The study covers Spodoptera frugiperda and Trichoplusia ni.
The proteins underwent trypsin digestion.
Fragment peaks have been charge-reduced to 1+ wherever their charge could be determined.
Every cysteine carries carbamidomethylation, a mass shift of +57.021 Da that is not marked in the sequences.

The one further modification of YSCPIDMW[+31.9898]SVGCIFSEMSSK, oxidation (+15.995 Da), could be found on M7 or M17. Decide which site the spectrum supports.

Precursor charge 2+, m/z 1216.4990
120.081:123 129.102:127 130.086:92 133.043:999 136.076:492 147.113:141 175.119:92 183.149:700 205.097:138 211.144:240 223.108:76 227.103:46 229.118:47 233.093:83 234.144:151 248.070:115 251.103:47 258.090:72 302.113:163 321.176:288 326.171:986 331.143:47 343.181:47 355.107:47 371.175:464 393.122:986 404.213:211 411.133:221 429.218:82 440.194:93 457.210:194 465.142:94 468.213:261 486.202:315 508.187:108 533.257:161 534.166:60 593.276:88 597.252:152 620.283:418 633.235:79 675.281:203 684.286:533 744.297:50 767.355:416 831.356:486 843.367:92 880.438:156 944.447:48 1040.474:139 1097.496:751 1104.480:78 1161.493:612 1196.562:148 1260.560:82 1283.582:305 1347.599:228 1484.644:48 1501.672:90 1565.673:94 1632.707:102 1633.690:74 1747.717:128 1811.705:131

The site of modification is M17; the peptide is YSCPIDMW[+31.9898]SVGCIFSEM[+15.9949]SSK. When tested against y6 at 684.286, y7 at 831.356 and y10 at 1161.493, the placement at M17 holds and the placement at M7 does not.

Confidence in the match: probable
Peak assignments: 120.08 is immonium F, 129.10 is y1-H2O, 130.09 is y1-NH3, 133.04 is immonium C(cam), 136.08 is immonium Y, 147.11 is y1, 223.11 is a2, 233.09 is b2-H2O, 234.14 is y2, 251.10 is b2, 321.18 is y3, 326.17 is internal PID, 331.14 is internal GCI, 371.18 is internal CPI, 393.12 is b3-H2O, 404.21 is y4-CH4SO, 411.13 is b3, 457.21 is internal PIDM, 465.14 is internal DMW[+31.9898], 468.21 is y4, 486.20 is internal CPID, 508.19 is b4, 533.26 is y5-CH4SO, 597.25 is y5, 675.28 is internal PIDMW[+31.9898], 684.29 is y6, 767.36 is y7-CH4SO, 831.36 is y7, 880.44 is y8-CH4SO, 944.45 is y8, 1040.47 is y9-CH4SO, 1097.50 is y10-CH4SO, 1104.48 is y9, 1161.49 is y10, 1196.56 is y11-CH4SO, 1260.56 is y11, 1347.60 is y12, 1501.67 is y13-CH4SO, 1565.67 is y13, 1632.71 is y14-CH4SO, 1811.71 is y15